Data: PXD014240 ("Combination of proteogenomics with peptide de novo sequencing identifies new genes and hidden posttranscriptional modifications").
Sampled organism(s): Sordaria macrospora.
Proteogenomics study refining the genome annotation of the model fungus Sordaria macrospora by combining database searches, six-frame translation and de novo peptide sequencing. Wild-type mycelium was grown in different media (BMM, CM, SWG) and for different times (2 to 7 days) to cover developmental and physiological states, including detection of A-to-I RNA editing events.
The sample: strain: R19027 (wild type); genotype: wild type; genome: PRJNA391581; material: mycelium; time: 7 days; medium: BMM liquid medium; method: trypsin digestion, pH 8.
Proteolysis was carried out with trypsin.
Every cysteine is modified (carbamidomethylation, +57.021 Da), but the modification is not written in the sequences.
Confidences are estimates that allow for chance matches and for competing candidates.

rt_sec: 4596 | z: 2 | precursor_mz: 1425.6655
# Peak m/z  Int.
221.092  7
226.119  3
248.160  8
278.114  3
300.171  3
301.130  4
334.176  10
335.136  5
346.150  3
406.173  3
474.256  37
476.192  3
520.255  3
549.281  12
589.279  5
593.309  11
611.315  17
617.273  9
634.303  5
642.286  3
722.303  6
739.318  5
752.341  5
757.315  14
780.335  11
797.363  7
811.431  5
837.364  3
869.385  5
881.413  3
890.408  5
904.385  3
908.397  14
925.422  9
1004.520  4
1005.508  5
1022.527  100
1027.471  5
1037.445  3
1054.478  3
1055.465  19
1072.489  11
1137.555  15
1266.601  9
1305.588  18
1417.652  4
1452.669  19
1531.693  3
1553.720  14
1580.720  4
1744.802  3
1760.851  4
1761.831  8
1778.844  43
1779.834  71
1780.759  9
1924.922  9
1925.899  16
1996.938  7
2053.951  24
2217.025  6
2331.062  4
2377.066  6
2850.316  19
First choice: GYLWNYGAFPQTWEDPNSIHPETK
How sure: 99%
Modifications: none
Formula: C133H180N32O39
Monoisotopic mass: 2849.3085 Da
Precursor mass error: +2.8 ppm
Share of listed intensity explained: 85%
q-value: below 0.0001
Protein: Inorganic pyrophosphatase (SMACR_00229, A0A8S9A903)
Position in protein: 180-203
Taxon: Sordaria macrospora
Observed mass: 2849.316 Da
Labelled peaks: 1022.527: y9, 1779.834: y15 13C, 1778.844: y15, 474.256: y4, 2053.951: y18, 1452.669: y12, 1055.465: b9-NH3, 2850.316: precursor, 611.315: y5, 1925.899: y16, 1137.555: y10, 757.315: PQTWED internal, 1553.720: y13, 908.397: b8-NH3, 549.281: PNSIH internal, 1072.489: b9, 780.335: b6-NH3, 593.309: y5-H2O, 334.176: b3, 617.273: b5-NH3, 1266.601: y11, 925.422: b8, 248.160: y2, 221.092: b2, 797.363: b6, 1996.938: y17, 2217.025: y19, 2377.066: b20, 1005.508: y9-NH3, 335.136: NYG internal, 811.431: y7, 634.303: b5, 301.130: WN internal, 1004.520: y9-H2O, 2331.062: y20, 300.171: LW internal, 837.364: b7-NH3, 520.255: b4, 406.173: NYGA internal, 881.413: y15-NH3^2, 642.286: PQTWE internal, 278.114: NY internal, 1054.478: b9-H2O, 226.119: PQ internal